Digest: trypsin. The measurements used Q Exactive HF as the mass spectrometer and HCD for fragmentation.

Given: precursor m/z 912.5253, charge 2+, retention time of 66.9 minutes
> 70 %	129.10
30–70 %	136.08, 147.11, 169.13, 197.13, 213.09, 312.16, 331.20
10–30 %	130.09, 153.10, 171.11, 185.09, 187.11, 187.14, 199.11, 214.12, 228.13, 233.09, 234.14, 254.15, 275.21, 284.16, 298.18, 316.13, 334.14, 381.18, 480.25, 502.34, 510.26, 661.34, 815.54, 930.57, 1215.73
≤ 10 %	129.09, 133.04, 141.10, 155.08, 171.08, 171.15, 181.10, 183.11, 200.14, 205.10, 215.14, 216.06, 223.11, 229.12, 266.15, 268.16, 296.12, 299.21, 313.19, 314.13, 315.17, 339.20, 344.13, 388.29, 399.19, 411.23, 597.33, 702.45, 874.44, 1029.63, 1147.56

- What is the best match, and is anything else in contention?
  * VPTPDVSVVDLTVNLKK | 0.99

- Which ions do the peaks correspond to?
  147.11 is y1 | 275.21 is y2 | 388.29 is y3 | 502.34 is y4 | 702.45 is y6 | 815.54 is y7 | 930.57 is y8 | 1029.63 is y9 | 1215.73 is y11 | 197.13 is b2 | 298.18 is b3 | 510.26 is b5 | 129.10 is y1-H2O | 130.09 is y1-NH3 | 169.13 is a2 | 296.12 is int. TPD-H2O | 312.16 is int. PDV | 314.13 is int. TPD | 315.17 is int. TVN | 399.19 is int. PDVS | 597.33 is int. PDVSVV

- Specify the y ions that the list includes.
  y1, y2, y3, y4, y6, y7, y8, y9 and y11.

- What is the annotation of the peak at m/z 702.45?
  The peak at m/z 702.45 is the ion y6, which here means the last 6 residues (TVNLKK), charge 1+.

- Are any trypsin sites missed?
  Yes: after K16 (1 in all).

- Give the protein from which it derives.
  Glyceraldehyde-3-phosphate dehydrogenase (gap-2, A0A081LSP6, Aeromonas caviae), residues 233 to 249 (other genes whose proteins hold it: 2).